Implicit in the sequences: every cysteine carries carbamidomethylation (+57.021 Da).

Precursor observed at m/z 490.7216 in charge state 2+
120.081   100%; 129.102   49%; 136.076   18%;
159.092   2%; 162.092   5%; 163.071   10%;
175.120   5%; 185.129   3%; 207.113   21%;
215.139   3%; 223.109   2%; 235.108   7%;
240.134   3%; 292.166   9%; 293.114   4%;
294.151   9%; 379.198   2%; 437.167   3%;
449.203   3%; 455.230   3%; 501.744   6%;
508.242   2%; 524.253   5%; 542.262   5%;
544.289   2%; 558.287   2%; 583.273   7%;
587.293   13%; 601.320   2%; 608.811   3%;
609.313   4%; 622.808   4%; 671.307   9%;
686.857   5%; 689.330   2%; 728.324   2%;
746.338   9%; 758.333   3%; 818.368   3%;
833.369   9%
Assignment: FSYKYESG (0.99)
Mods: none | Elemental formula: C46H61N9O15 | Calculated mass: 979.4287 Da | Precursor error: -0.1 ppm | Matched intensity: 60% | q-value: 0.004 | From protein: Single-stranded DNA-binding protein, mitochondrial (LOC113508427, A0A7E5X262) | Taxon: Trichoplusia ni | Neutral mass: 979.429 Da | Residues whose order the peaks leave open: K4-Y5, S7-G8
Peak annotations:
120.081   100% (immonium F); 129.102   49% (n/a); 136.076   18% (immonium Y);
159.092   2% (n/a); 162.092   5% (n/a); 163.071   10% (y2);
175.120   5% (n/a); 185.129   3% (n/a); 207.113   21% (a2);
215.139   3% (n/a); 223.109   2% (n/a); 235.108   7% (b2);
240.134   3% (n/a); 292.166   9% (internal YK); 293.114   4% (internal YE);
294.151   9% (n/a); 379.198   2% (internal SYK); 437.167   3% (y4-18);
449.203   3% (n/a); 455.230   3% (internal YKY); 501.744   6% (n/a);
508.242   2% (internal KYES); 524.253   5% (n/a); 542.262   5% (internal SYKY);
544.289   2% (n/a); 558.287   2% (n/a); 583.273   7% (y5);
587.293   13% (n/a); 601.320   2% (n/a); 608.811   3% (n/a);
609.313   4% (n/a); 622.808   4% (n/a); 671.307   9% (n/a);
686.857   5% (n/a); 689.330   2% (b5); 728.324   2% (y6-18);
746.338   9% (y6); 758.333   3% (n/a); 818.368   3% (b6);
833.369   9% (y7)

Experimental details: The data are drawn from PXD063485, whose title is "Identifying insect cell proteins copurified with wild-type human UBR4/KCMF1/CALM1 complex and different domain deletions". Derived from Trichoplusia ni. Recorded for this sample: strain: High Five cells; material: purified recombinant human UBR4/KCMF1/CALM1 complex with copurified insect proteins; extract: HisTrap affinity and size-exclusion purification. Proteins were subjected to digestion with Asp-N. The instrument was Orbitrap Exploris 480, and the fragmentation method was HCD.